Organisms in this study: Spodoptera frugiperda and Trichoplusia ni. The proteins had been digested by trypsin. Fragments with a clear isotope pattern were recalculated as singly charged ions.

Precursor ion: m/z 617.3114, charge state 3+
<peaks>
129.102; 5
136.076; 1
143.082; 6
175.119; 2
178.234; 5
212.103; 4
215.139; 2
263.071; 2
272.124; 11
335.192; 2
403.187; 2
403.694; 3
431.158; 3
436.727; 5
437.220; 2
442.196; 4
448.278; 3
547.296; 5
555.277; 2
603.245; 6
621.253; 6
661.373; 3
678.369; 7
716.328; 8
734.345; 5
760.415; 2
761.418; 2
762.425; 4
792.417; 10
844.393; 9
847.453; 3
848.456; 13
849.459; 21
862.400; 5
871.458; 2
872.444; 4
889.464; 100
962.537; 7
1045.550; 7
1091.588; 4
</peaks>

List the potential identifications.
M[+15.9949]DSVATLAGVPNTELTSK
Match probability: 0.99
Close rivals: nothing close

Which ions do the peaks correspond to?
335.192 y3; 448.278 y4; 678.369 y6; 792.417 y7; 889.464 y8; 1045.550 y10; 263.071 b2; 621.253 b6; 734.345 b7; 862.400 b9; 129.102 y1-H2O; 871.458 y8-H2O; 872.444 y8-NH3; 436.727 y8-NH3^2; 431.158 b4-H2O; 603.245 b6-H2O; 716.328 b7-H2O; 844.393 b9-H2O; 212.103 PN internal; 215.139 TL internal; 442.196 PNTE internal; 555.277 PNTEL internal

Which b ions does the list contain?
b2, b6, b7 and b9.

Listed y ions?
y3, y4, y6, y7, y8 and y10.